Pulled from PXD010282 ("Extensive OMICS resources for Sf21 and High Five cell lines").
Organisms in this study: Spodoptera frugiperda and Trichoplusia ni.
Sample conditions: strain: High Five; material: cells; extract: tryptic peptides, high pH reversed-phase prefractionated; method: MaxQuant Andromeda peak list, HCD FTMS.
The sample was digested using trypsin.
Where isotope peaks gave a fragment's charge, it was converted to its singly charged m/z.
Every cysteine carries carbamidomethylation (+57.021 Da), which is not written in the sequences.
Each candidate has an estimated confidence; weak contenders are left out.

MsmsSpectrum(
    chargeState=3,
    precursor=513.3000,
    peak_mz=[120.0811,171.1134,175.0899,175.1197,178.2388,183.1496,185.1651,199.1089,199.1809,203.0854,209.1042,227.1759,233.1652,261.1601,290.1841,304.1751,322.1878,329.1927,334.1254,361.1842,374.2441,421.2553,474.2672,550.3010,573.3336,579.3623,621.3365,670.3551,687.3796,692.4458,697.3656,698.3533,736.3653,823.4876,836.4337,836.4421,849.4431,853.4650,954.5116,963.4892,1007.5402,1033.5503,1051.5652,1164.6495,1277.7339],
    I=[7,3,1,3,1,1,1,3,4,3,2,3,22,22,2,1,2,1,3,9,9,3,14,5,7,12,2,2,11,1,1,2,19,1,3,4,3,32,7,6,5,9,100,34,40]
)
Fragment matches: Imm-F = 120.0811, int. PT-CO = 171.1134, y1 = 175.1197, int. PT = 199.1089, int. II-CO = 199.1809, int. II = 227.1759, a2 = 233.1652, b2 = 261.1601, y3 = 329.1927, b3 = 374.2441, y8-NH3 = 836.4337, y8 = 853.4650, y9 = 954.5116, y10-H2O = 1033.5503, y10 = 1051.5652, y11 = 1164.6495, y12 = 1277.7339
Leading candidate: FIILPTPSSPRPGR
Confidence in the match: 99%
Molecular formula: C71H116N20O18
Precursor error: +0.3 ppm
Protein: Uncharacterized protein LOC113503390 (LOC113503390, A0A7E5WL96)
Location: 1437-1450
Taxon: Trichoplusia ni
Residues whose order the peaks leave open: F1-I2, P7-R11, P12-G13